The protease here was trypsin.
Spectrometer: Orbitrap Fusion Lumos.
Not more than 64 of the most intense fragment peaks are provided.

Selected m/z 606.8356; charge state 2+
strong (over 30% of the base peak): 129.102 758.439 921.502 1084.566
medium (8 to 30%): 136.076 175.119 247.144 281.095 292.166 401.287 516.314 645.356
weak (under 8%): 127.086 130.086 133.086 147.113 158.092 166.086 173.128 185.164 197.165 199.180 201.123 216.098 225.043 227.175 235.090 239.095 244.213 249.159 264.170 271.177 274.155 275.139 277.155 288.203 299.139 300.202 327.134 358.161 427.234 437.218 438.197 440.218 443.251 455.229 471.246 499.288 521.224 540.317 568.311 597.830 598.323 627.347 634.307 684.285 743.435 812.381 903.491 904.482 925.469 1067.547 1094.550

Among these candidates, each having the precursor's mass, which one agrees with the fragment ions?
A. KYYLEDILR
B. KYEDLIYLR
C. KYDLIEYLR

Answer: A, KYYLEDILR.

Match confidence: 0.99
Peaks accounted for: 921.502 y7, 1084.566 y8, 758.439 y6, 401.287 y3, 645.356 y5, 136.076 imm. Y, 175.119 y1, 516.314 y4, 292.166 b2, 275.139 b2-NH3, 274.155 b2-H2O, 598.323 p-NH3++, 437.218 b3-H2O, 455.229 b3, 299.139 internal YY-CO, 521.224 internal YLED, 271.177 y2-NH3, 327.134 internal YY, 288.203 y2, 812.381 b6, 264.170 a2, 249.159 internal YL-CO, 358.161 internal LED, 427.234 a3, 199.180 internal IL-CO, 277.155 internal YL, 540.317 a4, 227.175 internal IL, 568.311 b4, 597.830 p-H2O++, 438.197 b3-NH3, 1067.547 y8-NH3, 904.482 y7-NH3, 627.347 y5-H2O, 158.092 y1-NH3, 925.469 b7, 471.246 internal LEDI, 440.218 internal YYL, 903.491 y7-H2O, 499.288 y4-NH3